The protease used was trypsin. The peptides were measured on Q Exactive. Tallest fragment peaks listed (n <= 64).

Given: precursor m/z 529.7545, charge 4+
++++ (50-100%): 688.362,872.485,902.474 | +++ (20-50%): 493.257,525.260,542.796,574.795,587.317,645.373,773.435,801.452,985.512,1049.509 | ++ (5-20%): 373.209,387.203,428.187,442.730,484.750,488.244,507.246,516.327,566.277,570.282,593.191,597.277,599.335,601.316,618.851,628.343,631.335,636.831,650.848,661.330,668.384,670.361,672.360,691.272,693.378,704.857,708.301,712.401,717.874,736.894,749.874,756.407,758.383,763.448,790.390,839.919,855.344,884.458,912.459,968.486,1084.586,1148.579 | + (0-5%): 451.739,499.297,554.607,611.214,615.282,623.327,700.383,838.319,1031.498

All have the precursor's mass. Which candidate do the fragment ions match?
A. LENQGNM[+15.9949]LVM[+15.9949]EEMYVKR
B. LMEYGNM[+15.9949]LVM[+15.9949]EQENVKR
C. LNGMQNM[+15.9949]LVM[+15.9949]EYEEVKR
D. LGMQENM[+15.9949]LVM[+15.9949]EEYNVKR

The answer is LMEYGNM[+15.9949]LVM[+15.9949]EQENVKR, option B. Looking at matched b and y ions, we get 0 for A, 14 for B, 0 for C and 1 for D.

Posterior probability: 98%
Annotation: y4 at 516.327, y5 at 645.373, y6 at 773.435, y7 at 902.474, y7++ at 451.739, y8 at 1049.509, y8++ at 525.260, y9 at 1148.579, y9++ at 574.795, y10++ at 631.335, y11++ at 704.857, y13++ at 790.390, b6 at 708.301, b7 at 855.344, y4-NH3 at 499.297, y5-NH3 at 628.343, y6-NH3 at 756.407, y7-H2O at 884.458, y7-H2O++ at 442.730, y8-CH4SO at 985.512, y8-H2O at 1031.498, y8-CH4SO++ at 493.257, y9-CH4SO at 1084.586, y9-CH4SO++ at 542.796, y9-NH3++ at 566.277, y10-CH4SO++ at 599.335, y13-CH4SO++ at 758.383, b6-NH3 at 691.272, b7-NH3 at 838.319